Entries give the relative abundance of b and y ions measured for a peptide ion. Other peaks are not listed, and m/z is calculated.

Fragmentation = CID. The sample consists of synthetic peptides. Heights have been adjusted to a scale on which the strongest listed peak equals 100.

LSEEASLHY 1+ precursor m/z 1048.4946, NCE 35
(319.1401,14%) y(2)
(330.1660,2%) b(3)
(432.2242,5%) y(3)
(459.2086,1%) b(4)
(519.2562,7%) y(4)
(530.2457,3%) b(5)
(590.2933,10%) y(5)
(617.2777,3%) b(6)
(719.3359,10%) y(6)
(730.3618,6%) b(7)
(848.3785,5%) y(7)
(867.4207,100%) b(8)
(935.4105,2%) y(8)

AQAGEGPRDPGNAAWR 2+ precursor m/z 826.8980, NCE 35
(503.2725,1%) y(4)
(598.7996,23%) y(11)^2
(727.3502,2%) y(14)^2
(767.3795,2%) b(8)
(771.3896,100%) y(7)
(791.3795,4%) y(15)^2
(882.4064,93%) b(9)
(886.4166,2%) y(8)
(1292.5978,2%) b(14)
(1478.6771,2%) b(15)

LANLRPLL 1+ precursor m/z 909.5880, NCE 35
(299.1714,12%) b(3)
(342.2387,5%) y(3)
(412.2554,9%) b(4)
(498.3398,6%) y(4)
(568.3566,100%) b(5)
(611.4239,8%) y(5)
(665.4093,5%) b(6)
(725.4669,5%) y(6)
(778.4934,31%) b(7)
(796.5040,84%) y(7)

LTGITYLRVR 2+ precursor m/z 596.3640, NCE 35
(175.1190,32%) y(1)
(215.1390,20%) b(2)
(272.1605,20%) b(3)
(274.1874,24%) y(2)
(353.7216,16%) y(5)^2
(385.2445,16%) b(4)
(404.2454,28%) y(6)^2
(430.2885,20%) y(3)
(459.7740,8%) b(8)^2
(460.7874,16%) y(7)^2
(486.2922,12%) b(5)
(489.2982,80%) y(8)^2
(509.3082,20%) b(9)^2
(539.8220,100%) y(9)^2
(543.3726,44%) y(4)
(649.3555,12%) b(6)
(706.4359,36%) y(5)
(762.4396,16%) b(7)
(807.4835,68%) y(6)
(918.5407,60%) b(8)
(920.5676,28%) y(7)
(977.5891,20%) y(8)
(1017.6091,88%) b(9)
(1078.6367,12%) y(9)

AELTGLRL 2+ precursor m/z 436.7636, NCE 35
(132.1019,3%) y(1)
(201.0870,58%) b(2)
(288.2030,12%) y(2)
(314.1711,29%) b(3)
(336.7238,22%) y(6)^2
(371.2163,27%) b(7)^2
(401.2871,12%) y(3)
(415.2187,30%) b(4)
(458.3085,52%) y(4)
(472.2402,5%) b(5)
(559.3562,78%) y(5)
(585.3243,6%) b(6)
(672.4403,100%) y(6)
(741.4254,12%) b(7)

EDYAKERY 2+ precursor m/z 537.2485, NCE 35
(182.0812,4%) y(1)
(245.0768,6%) b(2)
(298.1635,4%) y(4)^2
(333.6821,8%) y(5)^2
(338.1823,14%) y(2)
(408.1401,7%) b(3)
(415.2138,100%) y(6)^2
(446.7116,38%) b(7)^2
(467.2249,29%) y(3)
(472.7273,24%) y(7)^2
(479.1772,6%) b(4)
(595.3198,27%) y(4)
(607.2722,1%) b(5)
(666.3569,24%) y(5)
(736.3148,3%) b(6)
(829.4203,8%) y(6)
(892.4159,3%) b(7)

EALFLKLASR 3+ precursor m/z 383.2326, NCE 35
(167.0977,2%) y(3)^2
(223.6397,6%) y(4)^2
(262.1510,13%) y(2)
(333.1881,40%) y(3)
(344.2292,100%) y(6)^2
(408.2549,1%) b(7)^2
(417.7634,85%) y(7)^2
(443.7735,11%) b(8)^2
(446.2722,12%) y(4)
(474.3055,10%) y(8)^2

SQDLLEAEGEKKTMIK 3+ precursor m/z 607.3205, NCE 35
(216.0979,4%) b(2)
(331.1248,4%) b(3)
(444.2089,1%) b(4)
(467.7731,1%) y(8)^2
(557.2930,2%) b(5)
(567.8130,4%) y(10)^2
(632.3343,9%) y(11)^2
(688.8763,11%) y(12)^2
(745.4183,16%) y(13)^2
(802.9318,100%) y(14)^2
(837.4244,1%) b(15)^2

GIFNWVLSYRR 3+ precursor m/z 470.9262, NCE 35
(171.1128,4%) b(2)
(397.2376,2%) y(6)^2
(490.2773,2%) y(7)^2
(547.2987,7%) y(8)^2
(620.8329,100%) y(9)^2

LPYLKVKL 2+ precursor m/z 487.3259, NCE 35
(211.1441,5%) b(2)
(260.1969,4%) y(2)
(300.7258,1%) y(5)^2
(357.7311,2%) b(6)^2
(359.2653,4%) y(3)
(374.2074,18%) b(3)
(382.2574,16%) y(6)^2
(421.7786,48%) b(7)^2
(430.7838,100%) y(7)^2
(600.4443,7%) y(5)
(615.3865,4%) b(5)
(714.4549,4%) b(6)
(763.5076,15%) y(6)
(842.5499,10%) b(7)
(860.5604,8%) y(7)

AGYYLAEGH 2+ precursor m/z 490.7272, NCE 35
(156.0768,21%) y(1)
(213.0982,10%) y(2)
(292.1292,24%) b(3)
(342.1408,27%) y(3)
(345.1663,2%) y(6)^2
(413.1779,100%) y(4)
(426.6980,99%) y(7)^2
(455.1925,37%) b(4)
(526.2620,84%) y(5)
(568.2766,54%) b(5)
(639.3137,26%) b(6)
(689.3253,71%) y(6)
(768.3563,13%) b(7)
(825.3777,12%) b(8)
(852.3887,11%) y(7)
(909.4101,4%) y(8)

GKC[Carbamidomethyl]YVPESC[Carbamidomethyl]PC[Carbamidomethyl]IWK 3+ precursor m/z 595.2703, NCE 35
(186.1237,1%) b(2)
(304.6467,3%) b(5)^2
(333.1921,16%) y(2)
(346.1544,1%) b(3)
(352.1834,22%) y(5)^2
(353.1731,6%) b(6)^2
(417.6944,24%) b(7)^2
(432.1988,13%) y(6)^2
(446.2762,4%) y(3)
(461.2104,19%) b(8)^2
(475.7148,20%) y(7)^2
(509.2177,6%) b(4)
(540.2361,1%) y(8)^2
(541.2257,43%) b(9)^2
(588.7625,56%) y(9)^2
(589.7521,18%) b(10)^2
(606.3068,2%) y(4)
(608.2861,87%) b(5)
(638.2966,9%) y(10)^2
(669.7674,1%) b(11)^2
(703.3596,100%) y(5)
(705.3389,8%) b(6)
(726.3094,17%) b(12)^2
(799.8436,4%) y(12)^2
(819.3491,22%) b(13)^2
(834.3815,18%) b(7)
(863.3903,16%) y(6)
(921.4135,5%) b(8)
(950.4222,30%) y(7)
(1079.4648,3%) y(8)
(1081.4441,6%) b(9)
(1176.5176,3%) y(9)

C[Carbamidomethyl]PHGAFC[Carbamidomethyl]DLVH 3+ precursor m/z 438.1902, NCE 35
(156.0768,23%) y(1)
(198.0784,2%) b(3)^2
(226.5892,3%) b(4)^2
(242.1317,2%) y(4)^2
(255.1452,10%) y(2)
(262.1077,11%) b(5)^2
(322.1471,100%) y(5)^2
(335.6419,30%) b(6)^2
(368.2292,20%) y(3)
(395.1496,4%) b(3)
(395.6812,36%) y(6)^2
(415.6573,48%) b(7)^2
(431.1998,3%) y(7)^2
(452.1711,2%) b(4)
(459.7105,3%) y(8)^2
(473.1707,23%) b(8)^2
(483.2562,90%) y(4)
(523.2082,27%) b(5)
(528.2400,5%) y(9)^2
(529.7128,10%) b(9)^2
(576.7664,4%) y(10)^2
(579.2469,6%) b(10)^2
(643.2868,49%) y(5)
(670.2766,31%) b(6)
(790.3552,8%) y(6)
(830.3073,1%) b(7)
(945.3342,2%) b(8)
(1058.4182,2%) b(9)

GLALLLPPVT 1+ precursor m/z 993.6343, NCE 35
(316.1867,2%) y(3)
(355.2340,1%) b(4)
(413.2395,100%) y(4)
(468.3181,7%) b(5)
(526.3235,6%) y(5)
(581.4021,25%) b(6)
(678.4549,4%) b(7)
(874.5760,63%) b(9)